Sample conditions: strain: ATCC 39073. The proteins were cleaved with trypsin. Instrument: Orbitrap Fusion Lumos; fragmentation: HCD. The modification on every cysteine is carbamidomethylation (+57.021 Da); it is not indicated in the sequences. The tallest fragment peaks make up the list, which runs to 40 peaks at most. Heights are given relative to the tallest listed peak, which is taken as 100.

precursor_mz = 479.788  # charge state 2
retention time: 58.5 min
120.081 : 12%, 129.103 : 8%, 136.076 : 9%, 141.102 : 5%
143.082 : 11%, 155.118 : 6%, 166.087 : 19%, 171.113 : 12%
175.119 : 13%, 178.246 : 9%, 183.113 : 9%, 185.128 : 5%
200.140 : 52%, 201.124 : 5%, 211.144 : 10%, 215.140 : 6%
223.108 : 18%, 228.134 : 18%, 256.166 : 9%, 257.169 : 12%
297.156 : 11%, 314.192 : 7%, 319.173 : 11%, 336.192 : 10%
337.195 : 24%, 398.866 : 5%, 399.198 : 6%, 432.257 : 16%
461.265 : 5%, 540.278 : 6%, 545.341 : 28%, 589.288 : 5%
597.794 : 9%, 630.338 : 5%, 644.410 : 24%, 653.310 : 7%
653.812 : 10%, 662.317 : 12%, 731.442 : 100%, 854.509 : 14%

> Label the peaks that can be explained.
171.113 is internal LG | 175.119 is y1 | 183.113 is internal LS-H2O | 200.140 is a2 | 201.124 is internal LS | 228.134 is b2 | 297.156 is b3-H2O | 314.192 is y6-NH3²⁺ | 319.173 is y3 | 432.257 is y4 | 545.341 is y5 | 644.410 is y6 | 731.442 is y7

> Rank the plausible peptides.
- NLSVLLGSR: 0.99

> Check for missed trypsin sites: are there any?
Missed cleavages: none.

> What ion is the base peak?
m/z 731.442 represents y7, namely the last 7 residues (SVLLGSR), charge 1+.

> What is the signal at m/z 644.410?
Identity of m/z 644.410: y6 - the last 6 residues (VLLGSR), charge 1+.